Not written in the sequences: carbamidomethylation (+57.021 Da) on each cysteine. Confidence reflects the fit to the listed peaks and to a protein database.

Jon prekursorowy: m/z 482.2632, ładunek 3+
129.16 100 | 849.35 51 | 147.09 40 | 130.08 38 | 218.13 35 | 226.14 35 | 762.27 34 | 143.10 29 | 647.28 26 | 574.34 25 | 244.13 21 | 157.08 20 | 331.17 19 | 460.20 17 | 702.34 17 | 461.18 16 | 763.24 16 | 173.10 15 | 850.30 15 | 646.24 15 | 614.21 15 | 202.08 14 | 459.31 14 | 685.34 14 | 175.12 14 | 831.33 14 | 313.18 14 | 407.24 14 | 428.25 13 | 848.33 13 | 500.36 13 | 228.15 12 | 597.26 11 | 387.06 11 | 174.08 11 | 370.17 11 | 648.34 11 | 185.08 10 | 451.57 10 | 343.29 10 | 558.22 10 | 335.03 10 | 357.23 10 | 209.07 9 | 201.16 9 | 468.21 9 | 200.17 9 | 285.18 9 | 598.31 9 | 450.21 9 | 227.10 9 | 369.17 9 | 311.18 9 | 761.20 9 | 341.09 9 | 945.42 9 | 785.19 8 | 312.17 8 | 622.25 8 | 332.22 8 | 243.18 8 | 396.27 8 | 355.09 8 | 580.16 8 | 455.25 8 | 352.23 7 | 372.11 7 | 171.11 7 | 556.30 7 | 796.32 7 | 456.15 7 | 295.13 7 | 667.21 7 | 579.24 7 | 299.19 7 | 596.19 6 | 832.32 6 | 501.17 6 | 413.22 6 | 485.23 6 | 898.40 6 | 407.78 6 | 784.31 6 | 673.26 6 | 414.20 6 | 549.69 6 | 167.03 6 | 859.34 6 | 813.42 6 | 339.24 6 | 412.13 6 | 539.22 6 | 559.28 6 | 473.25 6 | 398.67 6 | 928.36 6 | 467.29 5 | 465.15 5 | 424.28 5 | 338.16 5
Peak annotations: y1-H2O = 129.16, y1 = 147.09, b2-NH3 = 185.08, b2 = 202.08, y2 = 218.13, b3-NH3 or y3-H2O = 313.18, y3 = 331.17, b4-H2O = 369.17, b4-NH3 = 370.17, y4 = 459.31, y8(2+) = 473.25, b5 = 500.36, y5-H2O = 556.30, y10(2+) or b10(2+) = 558.22, y5 = 574.34, b6 or b11(2+) = 614.21, y11(2+) = 622.25, y6 = 702.34, y7-H2O = 813.42, y8 = 945.42
Call: SNKGLNEQDKLAK (very high)
Mods: none
Molecular formula: C60H105N19O22
Share of listed intensity explained: 30%
Bond coverage: 8 of 12
Protein's organism: Escherichia coli
Observed mass: 1443.768 Da

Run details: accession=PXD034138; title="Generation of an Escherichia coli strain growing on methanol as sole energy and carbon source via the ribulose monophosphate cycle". This one is from Escherichia coli. Sample details: material: cells. The protease here was trypsin. Instrument | Orbitrap Fusion Lumos. Fragment tolerance: 0.5 m/z.